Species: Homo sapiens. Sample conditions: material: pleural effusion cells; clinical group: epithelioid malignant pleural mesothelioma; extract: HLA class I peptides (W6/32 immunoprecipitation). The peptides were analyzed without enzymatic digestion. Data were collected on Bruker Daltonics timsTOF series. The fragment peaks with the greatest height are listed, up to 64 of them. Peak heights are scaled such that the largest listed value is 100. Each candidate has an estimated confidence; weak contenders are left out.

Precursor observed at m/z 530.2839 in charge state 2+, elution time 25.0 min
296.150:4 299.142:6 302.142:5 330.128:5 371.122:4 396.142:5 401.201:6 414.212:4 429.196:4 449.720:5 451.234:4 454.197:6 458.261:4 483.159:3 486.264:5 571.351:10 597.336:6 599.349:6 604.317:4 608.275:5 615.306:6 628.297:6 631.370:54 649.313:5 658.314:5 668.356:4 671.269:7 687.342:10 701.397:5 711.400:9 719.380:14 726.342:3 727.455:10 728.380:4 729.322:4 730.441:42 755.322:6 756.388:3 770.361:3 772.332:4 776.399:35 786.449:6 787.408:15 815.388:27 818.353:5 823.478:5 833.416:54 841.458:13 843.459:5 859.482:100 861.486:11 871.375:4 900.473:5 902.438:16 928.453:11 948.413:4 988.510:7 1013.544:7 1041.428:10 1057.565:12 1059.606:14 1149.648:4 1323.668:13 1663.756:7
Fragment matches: 631.370 [y5], 730.441 [y6 +V], 859.482 [y7 +E], 988.510 [y8 +E], 330.128 [b3 +AEE], 429.196 [b4 +V], 815.388 [b7 +TRE], 928.453 [b8 +L], 841.458 [y7-H2O], 486.264 [y8-NH3++], 401.201 [a4], 900.473 [a8]
Plausible peptides:
#1 AEEVTRELL - near certain
Formula: C45H78N12O17 | Intensity explained: 40% | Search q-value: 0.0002 | Source protein: Spatacsin (SPG11, Q96JI7) | Measured neutral mass: 1058.553 Da